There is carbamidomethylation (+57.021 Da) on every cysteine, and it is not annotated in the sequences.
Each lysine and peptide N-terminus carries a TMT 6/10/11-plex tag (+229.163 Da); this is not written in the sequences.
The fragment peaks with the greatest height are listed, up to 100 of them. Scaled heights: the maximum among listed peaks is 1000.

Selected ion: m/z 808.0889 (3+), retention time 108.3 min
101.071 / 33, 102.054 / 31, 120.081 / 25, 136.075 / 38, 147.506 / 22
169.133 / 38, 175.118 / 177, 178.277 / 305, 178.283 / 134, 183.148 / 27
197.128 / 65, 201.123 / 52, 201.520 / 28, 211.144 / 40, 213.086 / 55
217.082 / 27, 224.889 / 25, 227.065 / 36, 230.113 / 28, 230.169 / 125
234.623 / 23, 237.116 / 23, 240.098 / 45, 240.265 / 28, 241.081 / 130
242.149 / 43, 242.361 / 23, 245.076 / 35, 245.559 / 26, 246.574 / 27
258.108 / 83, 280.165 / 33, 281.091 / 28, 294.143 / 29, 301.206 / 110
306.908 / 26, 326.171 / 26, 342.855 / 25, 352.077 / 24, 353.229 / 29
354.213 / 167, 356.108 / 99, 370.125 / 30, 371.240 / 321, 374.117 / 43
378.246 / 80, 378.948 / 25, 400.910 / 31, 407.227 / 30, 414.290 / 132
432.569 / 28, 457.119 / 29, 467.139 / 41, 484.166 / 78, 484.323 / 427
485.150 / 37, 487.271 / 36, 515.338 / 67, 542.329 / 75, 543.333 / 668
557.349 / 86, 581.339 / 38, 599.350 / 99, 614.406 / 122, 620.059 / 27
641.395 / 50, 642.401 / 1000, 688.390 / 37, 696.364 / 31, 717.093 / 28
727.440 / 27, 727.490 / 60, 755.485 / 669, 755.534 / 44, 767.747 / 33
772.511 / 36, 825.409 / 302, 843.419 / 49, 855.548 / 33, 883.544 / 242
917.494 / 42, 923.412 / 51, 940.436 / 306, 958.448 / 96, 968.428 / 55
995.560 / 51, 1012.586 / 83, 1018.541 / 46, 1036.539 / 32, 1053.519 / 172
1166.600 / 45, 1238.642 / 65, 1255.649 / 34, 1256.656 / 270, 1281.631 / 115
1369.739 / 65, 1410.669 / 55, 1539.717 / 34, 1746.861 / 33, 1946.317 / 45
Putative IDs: no peptide assigned
Precursor neutral mass: 2421.245 Da

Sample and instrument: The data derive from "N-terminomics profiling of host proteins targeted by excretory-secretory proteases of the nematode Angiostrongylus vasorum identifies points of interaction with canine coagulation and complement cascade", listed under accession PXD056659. Species listed for the study: Canis lupus familiaris and Angiostrongylus vasorum. Sample conditions: material: serum; health: healthy; tmt channels: Angiostrongylus vasorum ESP-treated and PBS control, 5 dogs each; extract: post-polymer N-terminal peptides (TAILS). Protein cleavage by trypsin. Acquisition details: instrument Orbitrap Fusion Lumos, fragmentation HCD.